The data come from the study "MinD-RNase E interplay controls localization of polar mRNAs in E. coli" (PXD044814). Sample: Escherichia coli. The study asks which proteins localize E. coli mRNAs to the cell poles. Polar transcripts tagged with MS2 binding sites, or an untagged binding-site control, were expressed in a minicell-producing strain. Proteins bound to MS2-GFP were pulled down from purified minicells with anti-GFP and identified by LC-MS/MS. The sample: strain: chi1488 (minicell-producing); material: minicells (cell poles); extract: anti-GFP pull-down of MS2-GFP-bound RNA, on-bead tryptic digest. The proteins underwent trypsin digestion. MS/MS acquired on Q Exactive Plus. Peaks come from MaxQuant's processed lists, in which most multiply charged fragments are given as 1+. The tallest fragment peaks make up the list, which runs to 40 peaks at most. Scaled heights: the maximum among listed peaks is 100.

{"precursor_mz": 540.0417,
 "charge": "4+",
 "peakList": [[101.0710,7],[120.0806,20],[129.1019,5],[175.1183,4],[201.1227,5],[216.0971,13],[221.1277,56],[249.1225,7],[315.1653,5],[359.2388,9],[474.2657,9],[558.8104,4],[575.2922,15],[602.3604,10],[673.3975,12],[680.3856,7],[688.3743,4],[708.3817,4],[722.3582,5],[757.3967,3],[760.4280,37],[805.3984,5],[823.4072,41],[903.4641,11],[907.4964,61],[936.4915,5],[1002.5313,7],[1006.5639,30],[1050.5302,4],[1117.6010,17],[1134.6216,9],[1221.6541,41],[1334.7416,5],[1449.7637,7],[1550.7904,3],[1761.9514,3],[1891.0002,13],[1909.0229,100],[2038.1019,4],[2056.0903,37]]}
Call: TFFRGVDISQVFSAKDIAR, near certain
Elemental formula: C98H153N27O28
Calculated monoisotopic mass: 2156.1378 Da
Error: -0.1 ppm
Explained intensity: 91%
Cleavages seen: 15 of 18
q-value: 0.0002
Taxon: Escherichia coli
Interpreted peaks: 175.1183 [y1] | 359.2388 [y3] | 474.2657 [y4] | 602.3604 [y5] | 673.3975 [y6] | 760.4280 [y7] | 907.4964 [y8] | 1006.5639 [y9] | 1134.6216 [y10] | 1221.6541 [y11] | 1334.7416 [y12] | 1449.7637 [y13] | 1761.9514 [y16] | 1909.0229 [y17] | 2056.0903 [y18] | 249.1225 [b2] | 708.3817 [b6] | 823.4072 [b7] | 936.4915 [b8] | 1117.6010 [y10-NH3] | 558.8104 [y10-H2O++] | 1891.0002 [y17-H2O] | 805.3984 [b7-H2O] | 221.1277 [a2] | 680.3856 [a6] | 201.1227 [int. IS] | 216.0971 [int. SQ] | 315.1653 [int. SQV] | 101.0710 [Q immonium] | 120.0806 [F immonium]